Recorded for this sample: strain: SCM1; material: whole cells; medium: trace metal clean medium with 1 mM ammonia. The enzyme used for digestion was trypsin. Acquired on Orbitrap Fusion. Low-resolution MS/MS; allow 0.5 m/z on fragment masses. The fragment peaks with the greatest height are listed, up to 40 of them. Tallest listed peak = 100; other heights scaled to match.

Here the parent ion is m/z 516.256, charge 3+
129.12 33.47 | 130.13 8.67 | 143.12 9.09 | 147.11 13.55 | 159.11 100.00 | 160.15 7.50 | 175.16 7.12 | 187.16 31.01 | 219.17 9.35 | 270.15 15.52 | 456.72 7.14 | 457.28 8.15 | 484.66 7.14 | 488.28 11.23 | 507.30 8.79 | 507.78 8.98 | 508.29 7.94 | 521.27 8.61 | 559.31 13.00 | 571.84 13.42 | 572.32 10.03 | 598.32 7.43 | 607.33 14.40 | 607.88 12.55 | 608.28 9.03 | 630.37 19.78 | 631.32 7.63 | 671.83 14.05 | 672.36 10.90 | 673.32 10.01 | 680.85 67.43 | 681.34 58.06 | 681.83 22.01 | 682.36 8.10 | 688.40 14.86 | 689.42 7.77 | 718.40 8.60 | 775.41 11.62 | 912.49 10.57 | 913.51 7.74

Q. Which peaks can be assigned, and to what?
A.
- 129.12: y(1)-18
- 147.11: y(1)
- 159.11: a(2)
- 187.16: b(2)
- 456.72: y(8)^2+
- 488.28: b(5)-18
- 521.27: y(9)^2+
- 571.84: y(10)^2+
- 598.32: y(11)-18^2+
- 607.33: y(11)^2+ or a(6)
- 671.83: y(12)-18^2+
- 680.85: y(12)^2+
- 688.40: y(6)
- 689.42: y(6) M+1
- 775.41: y(7)
- 912.49: y(8)
- 913.51: y(8) M+1

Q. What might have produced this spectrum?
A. SVFATEHSPDNSKK
Certainty: 99%

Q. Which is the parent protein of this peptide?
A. H/ACA RNA-protein complex component Gar1 (Nmar_0518, A9A201), residues 62 to 75.

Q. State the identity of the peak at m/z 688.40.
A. m/z 688.40 is identified as y(6), representing the last 6 residues (PDNSKK), charge 1+.

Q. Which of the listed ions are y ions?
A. y1, y6, y7, y8, y9, y10 and y12.

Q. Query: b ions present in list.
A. b2.